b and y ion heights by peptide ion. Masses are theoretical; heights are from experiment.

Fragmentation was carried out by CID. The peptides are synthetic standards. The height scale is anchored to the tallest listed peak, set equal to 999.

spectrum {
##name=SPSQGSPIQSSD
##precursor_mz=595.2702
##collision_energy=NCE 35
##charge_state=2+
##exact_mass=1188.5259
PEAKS
646.304, 999 = y6
544.236, 859 = b6
882.432, 578 = b9
754.373, 459 = b8
436.167, 317 = y4
308.109, 224 = y3
969.464, 168 = b10
790.358, 88 = y8
221.077, 82 = y2
400.183, 81 = b4
733.336, 52 = y7
272.124, 49 = b3
457.204, 46 = b5
918.416, 24 = y9
549.251, 22 = y5
1056.496, 13 = b11
641.289, 10 = b7
185.092, 8 = b2
1005.448, 2 = y10
}

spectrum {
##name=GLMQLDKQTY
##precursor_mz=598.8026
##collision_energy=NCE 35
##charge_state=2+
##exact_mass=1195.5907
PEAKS
508.266, 999 = b9++
1015.524, 513 = b9
914.476, 339 = b8
283.129, 147 = y2
654.309, 112 = y5
182.081, 112 = y1
513.750, 105 = y8++
570.292, 103 = y9++
543.296, 89 = b5
767.393, 81 = y6
786.418, 77 = b7
658.323, 61 = b6
539.282, 61 = y4
895.452, 51 = y7
430.212, 33 = b4
411.187, 30 = y3
302.153, 19 = b3
448.230, 13 = y7++
1026.492, 13 = y8
384.200, 5 = y6++
171.113, 2 = b2
1139.577, 1 = y9
}

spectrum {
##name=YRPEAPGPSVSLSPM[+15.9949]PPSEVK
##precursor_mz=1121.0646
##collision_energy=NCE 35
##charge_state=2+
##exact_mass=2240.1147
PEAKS
1585.768, 999 = b15
1341.680, 891 = b13
656.361, 841 = y6
1048.012, 485 = b20++
1254.648, 464 = b12
617.304, 385 = b5
900.450, 350 = y8
1624.825, 323 = y16
1054.532, 315 = b10
546.267, 293 = b4
1921.958, 215 = y19
1187.598, 202 = y11
987.482, 201 = y9
998.478, 182 = b19++
1695.862, 161 = y17
1100.566, 62 = y10
771.378, 61 = b7
1141.564, 59 = b11
559.309, 45 = y5
1995.948, 41 = b19
1470.751, 40 = y14
1866.906, 37 = b18
955.463, 37 = b9
961.482, 33 = y19++
714.357, 32 = b6
320.172, 29 = b2
1286.666, 28 = y12
812.916, 25 = y16++
848.435, 24 = y17++
1527.772, 22 = y15
803.397, 22 = y7
793.388, 22 = b15++
933.956, 22 = b18++
868.431, 16 = b8
1039.533, 13 = y20++
671.344, 9 = b13++
764.390, 8 = y15++
1438.733, 8 = b14
375.224, 7 = y3
1824.905, 5 = y18
1373.698, 5 = y13
1779.873, 4 = b17
571.285, 3 = b11++
}

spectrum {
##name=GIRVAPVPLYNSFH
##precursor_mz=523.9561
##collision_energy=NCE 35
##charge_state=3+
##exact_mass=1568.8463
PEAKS
439.214, 999 = y7++
693.441, 633 = b7
452.292, 219 = b9++
347.224, 215 = b7++
877.420, 178 = y7
395.750, 164 = b8++
667.283, 159 = y5
297.690, 78 = b6++
504.220, 61 = y4
533.824, 53 = b10++
780.367, 45 = y6
590.846, 26 = b11++
497.319, 17 = b5
334.145, 16 = y5++
390.177, 13 = y3
634.362, 13 = b12++
903.577, 12 = b9
537.274, 5 = y9++
790.493, 5 = b8
156.077, 4 = y1
594.372, 4 = b6
700.378, 4 = y12++
303.145, 3 = y2
249.163, 2 = b5++
707.896, 2 = b13++
171.113, 2 = b2
426.282, 2 = b4
327.214, 2 = b3
572.793, 1 = y10++
1073.542, 1 = y9
976.489, 1 = y8
622.327, 1 = y11++
1066.641, 1 = b10
756.920, 1 = y13++
}

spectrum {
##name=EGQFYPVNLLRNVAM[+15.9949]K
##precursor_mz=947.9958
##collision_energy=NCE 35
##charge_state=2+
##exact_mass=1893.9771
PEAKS
1270.730, 999 = y11
883.475, 378 = y15++
1530.806, 253 = b13
1601.844, 235 = b14
717.400, 176 = y12++
734.398, 162 = y6
847.482, 142 = y7
635.869, 139 = y11++
801.425, 130 = b14++
1074.609, 127 = y9
625.262, 103 = b5
854.964, 101 = y14++
1433.793, 97 = y12
874.943, 92 = b15++
790.935, 71 = y13++
765.907, 63 = b13++
1317.695, 62 = b11
365.185, 55 = y3
315.130, 52 = b3
1173.677, 51 = y10
821.383, 46 = b7
960.566, 45 = y8
578.297, 45 = y5
1431.738, 41 = b12
1748.879, 39 = b15
462.198, 38 = b4
294.148, 31 = y2
1161.594, 26 = b10
722.314, 25 = b6
659.351, 23 = b11++
464.254, 23 = y4
1580.862, 22 = y13
1048.510, 21 = b9
587.342, 18 = y10++
}

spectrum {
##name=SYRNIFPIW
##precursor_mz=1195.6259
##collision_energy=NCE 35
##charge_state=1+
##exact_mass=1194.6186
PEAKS
991.536, 999 = b8
781.399, 730 = b6
521.247, 376 = b4
634.331, 338 = b5
562.302, 302 = y4
407.204, 261 = b3
415.234, 255 = y3
878.452, 193 = b7
945.531, 81 = y7
1108.594, 73 = y8
789.429, 21 = y6
}

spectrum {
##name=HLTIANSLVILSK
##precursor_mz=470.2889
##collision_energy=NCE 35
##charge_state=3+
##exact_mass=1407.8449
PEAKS
559.381, 999 = y5
460.313, 567 = y4
425.743, 491 = b8++
369.201, 160 = b7++
737.394, 149 = b7
672.465, 110 = y6
347.229, 105 = y3
536.319, 89 = b5
336.736, 80 = y6++
650.362, 77 = b6
531.819, 76 = b10++
234.145, 72 = y2
588.361, 63 = b11++
850.478, 48 = b8
280.194, 47 = y5++
251.150, 45 = b2
437.274, 40 = y8++
380.252, 39 = y7++
475.277, 37 = b9++
465.282, 34 = b4
268.663, 27 = b5++
759.497, 24 = y7
631.877, 21 = b12++
325.685, 17 = b6++
352.198, 14 = b3
147.113, 13 = y1
174.118, 10 = y3++
529.334, 8 = y10++
636.400, 8 = y12++
230.660, 7 = y4++
233.145, 6 = b4++
949.547, 6 = b9
873.540, 5 = y8
1062.631, 2 = b10
1158.709, 1 = y11
}

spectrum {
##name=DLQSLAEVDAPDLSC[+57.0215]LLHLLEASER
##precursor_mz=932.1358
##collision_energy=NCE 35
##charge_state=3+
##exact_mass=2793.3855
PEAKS
1119.557, 999 = y20++
969.983, 420 = y17++
876.951, 203 = y15++
1219.615, 183 = y22++
912.470, 179 = y16++
856.441, 157 = b8
1019.517, 151 = y18++
1042.505, 69 = b10
757.373, 61 = b7
557.293, 56 = b5
628.330, 54 = b6
971.468, 44 = b9
714.369, 30 = y12++
770.911, 21 = y13++
444.209, 18 = b4
1167.088, 18 = b21++
670.853, 18 = y11++
704.357, 17 = y6
828.425, 16 = y14++
954.500, 15 = y8
462.231, 15 = y4
357.177, 15 = b3
409.224, 12 = y7++
989.483, 12 = b18++
591.273, 11 = y5
534.296, 10 = y9++
1102.567, 9 = b20++
1067.584, 8 = y9
1254.585, 7 = b12
1310.644, 7 = b24++
1454.701, 7 = b14
1202.607, 6 = b22++
1139.558, 5 = b11
1180.668, 5 = y10
817.441, 5 = y7
1340.699, 5 = y11
1427.731, 4 = y12
1367.669, 4 = b13
391.194, 4 = y3
296.140, 3 = y5++
1246.123, 3 = b23++
1823.932, 2 = y16
1540.815, 2 = y13
1752.895, 2 = y15
304.162, 1 = y2
1977.959, 1 = b18
}

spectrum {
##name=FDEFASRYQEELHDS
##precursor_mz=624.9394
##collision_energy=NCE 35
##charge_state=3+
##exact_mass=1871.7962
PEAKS
805.858, 999 = y13++
667.802, 425 = y11++
741.336, 371 = y12++
863.371, 255 = y14++
263.103, 161 = b2
632.284, 133 = y10++
392.145, 109 = b3
588.768, 91 = y9++
729.305, 83 = y6
539.214, 73 = b4
572.757, 61 = b9++
610.251, 47 = b5
600.262, 43 = y5
471.220, 34 = y4
826.871, 28 = b13++
1020.427, 28 = y8
358.136, 27 = y3
508.727, 27 = b8++
857.364, 27 = y7
427.196, 24 = b7++
853.384, 23 = b7
637.278, 15 = b10++
884.384, 15 = b14++
697.283, 14 = b6
701.799, 14 = b11++
1016.447, 7 = b8
236.114, 7 = y4++
221.077, 6 = y2
758.341, 5 = b12++
1144.506, 5 = b9
429.185, 5 = y7++
365.156, 5 = y6++
1515.675, 1 = b12
1273.548, 1 = b10
1402.591, 1 = b11
}